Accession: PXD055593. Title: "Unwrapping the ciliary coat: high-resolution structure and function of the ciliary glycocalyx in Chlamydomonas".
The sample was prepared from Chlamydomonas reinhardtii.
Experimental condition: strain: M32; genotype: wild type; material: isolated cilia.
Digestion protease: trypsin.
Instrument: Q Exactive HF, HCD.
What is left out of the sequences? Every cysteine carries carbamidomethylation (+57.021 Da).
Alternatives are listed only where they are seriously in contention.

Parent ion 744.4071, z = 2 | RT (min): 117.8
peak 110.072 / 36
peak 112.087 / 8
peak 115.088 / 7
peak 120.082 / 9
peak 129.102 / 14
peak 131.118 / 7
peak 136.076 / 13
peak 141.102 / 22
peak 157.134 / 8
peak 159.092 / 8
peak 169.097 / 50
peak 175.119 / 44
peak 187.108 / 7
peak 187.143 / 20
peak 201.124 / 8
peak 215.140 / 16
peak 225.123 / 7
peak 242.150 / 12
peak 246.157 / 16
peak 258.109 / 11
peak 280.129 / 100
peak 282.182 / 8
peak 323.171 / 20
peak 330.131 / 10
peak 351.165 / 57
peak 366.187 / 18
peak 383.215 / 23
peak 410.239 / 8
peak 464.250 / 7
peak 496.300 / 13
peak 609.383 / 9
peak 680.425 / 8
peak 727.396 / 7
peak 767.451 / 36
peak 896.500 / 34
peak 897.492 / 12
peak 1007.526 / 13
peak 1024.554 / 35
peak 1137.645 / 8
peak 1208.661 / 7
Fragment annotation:
mz,ion
110.072,Imm-H
112.087,Imm-R-NH3
141.102,int AP-CO
169.097,int AP
175.119,y1
242.150,int LQ
246.157,y2
258.109,int QE
280.129,b3
282.182,int PAL
323.171,a4
351.165,b4
366.187,y3-NH3
383.215,y3
410.239,int PALQ
464.250,b5
496.300,y4
609.383,y5
680.425,y6
767.451,y7
896.500,y8
1007.526,y9-NH3
1024.554,y9
1137.645,y10
1208.661,y11
Rank 1: [Gln->pyro-Glu]-QAPALQESALLHAR
How sure: 99%
Modifications: cyclisation to pyroglutamate on the N-terminus
Precursor error: +7.0 ppm
Intensity explained: 80%
Precursor neutral mass: 1486.800 Da
Residues the ladder does not order: Q1-P3